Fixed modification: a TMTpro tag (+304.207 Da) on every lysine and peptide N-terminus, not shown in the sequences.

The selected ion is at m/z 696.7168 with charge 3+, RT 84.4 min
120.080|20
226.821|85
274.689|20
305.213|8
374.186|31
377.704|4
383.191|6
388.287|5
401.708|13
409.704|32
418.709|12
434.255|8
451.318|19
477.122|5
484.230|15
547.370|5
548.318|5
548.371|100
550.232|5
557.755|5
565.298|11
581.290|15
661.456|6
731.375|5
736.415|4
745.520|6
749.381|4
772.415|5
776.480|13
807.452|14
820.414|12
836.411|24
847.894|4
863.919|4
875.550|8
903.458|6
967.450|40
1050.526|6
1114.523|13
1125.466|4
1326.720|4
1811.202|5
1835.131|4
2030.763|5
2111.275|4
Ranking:
#1 EM(+15.99)PSAMFVVDLPK | fair, 75%
#2 EMPSAM(+15.99)FVVDLPK | speculative, 25%
Protein match: Small ribosomal subunit protein uS2 (rpsB, Q6MGY6)
Neutral mass: 2087.129 Da
Peak assignments, assuming the first: y2 at 548.371, b6 at 967.450, b5 at 836.411, Imm-F at 120.080, y2(2+) at 274.689, y1 at 451.318, b2 at 581.290, b7 at 1114.523, y4 at 776.480, whole tag at 305.213, y5 at 875.550, b1 at 434.255, b7-64 at 1050.526, b6-64 at 903.458, y3 at 661.456, b5-64 at 772.415

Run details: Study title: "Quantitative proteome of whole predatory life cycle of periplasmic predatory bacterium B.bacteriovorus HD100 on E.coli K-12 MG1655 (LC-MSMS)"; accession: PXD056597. The sample was obtained from Bdellovibrio bacteriovorus HD100. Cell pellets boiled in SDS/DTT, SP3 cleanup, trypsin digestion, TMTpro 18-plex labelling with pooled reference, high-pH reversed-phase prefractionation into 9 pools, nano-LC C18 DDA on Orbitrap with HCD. Peptides were generated by digestion with trypsin. The measurements were made on Orbitrap Fusion Lumos.